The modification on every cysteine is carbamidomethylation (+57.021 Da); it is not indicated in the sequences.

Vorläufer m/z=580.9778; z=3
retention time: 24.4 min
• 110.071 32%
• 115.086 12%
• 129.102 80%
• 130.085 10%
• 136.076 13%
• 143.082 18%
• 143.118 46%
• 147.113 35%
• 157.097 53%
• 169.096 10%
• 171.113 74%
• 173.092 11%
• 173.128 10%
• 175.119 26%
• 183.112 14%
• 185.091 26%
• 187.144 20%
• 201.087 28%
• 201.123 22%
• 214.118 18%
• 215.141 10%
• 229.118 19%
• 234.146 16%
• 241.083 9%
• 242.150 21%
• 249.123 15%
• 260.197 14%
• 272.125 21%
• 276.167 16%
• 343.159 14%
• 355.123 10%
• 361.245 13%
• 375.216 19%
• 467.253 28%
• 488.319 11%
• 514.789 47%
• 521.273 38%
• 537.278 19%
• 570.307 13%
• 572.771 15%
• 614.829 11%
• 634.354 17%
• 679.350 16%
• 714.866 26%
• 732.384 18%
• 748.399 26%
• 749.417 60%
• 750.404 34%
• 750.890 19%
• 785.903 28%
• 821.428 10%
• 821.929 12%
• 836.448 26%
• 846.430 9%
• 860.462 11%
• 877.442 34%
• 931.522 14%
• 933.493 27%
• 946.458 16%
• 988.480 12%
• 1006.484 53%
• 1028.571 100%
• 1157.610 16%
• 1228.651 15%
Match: VAAAAEAEPAKEDLLSR (near certain)
Chemical formula: C74H125N21O27 | Theoretical neutral mass: 1739.9054 Da | Precursor error: +3.6 ppm | Explained intensity: 36% | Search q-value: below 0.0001 | Precursor neutral mass: 1739.912 Da
Labelled peaks: 175.119: y1 +R | 488.319: y4 +LLS | 732.384: y6 +ED | 931.522: y8 +AK | 1028.571: y9 +P | 514.789: y9++ | 1157.610: y10 +E | 1228.651: y11 +A | 614.829: y11++ | 679.350: y12++ +E | 714.866: y13++ +A | 785.903: y15++ +AA | 821.428: y16++ +A | 171.113: b2 +VA | 242.150: b3 +A | 570.307: y10-H2O++ | 143.118: a2 | 214.118: internal-AAA | 272.125: internal-AAE | 343.159: internal-AAAE | 821.929: y16++ 13C

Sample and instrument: Organism of origin: Bos taurus. Conditions of this sample: strain: Holstein; material: rumen epithelium. Proteins were digested with trypsin. Spectra were recorded on Q Exactive HF using HCD fragmentation.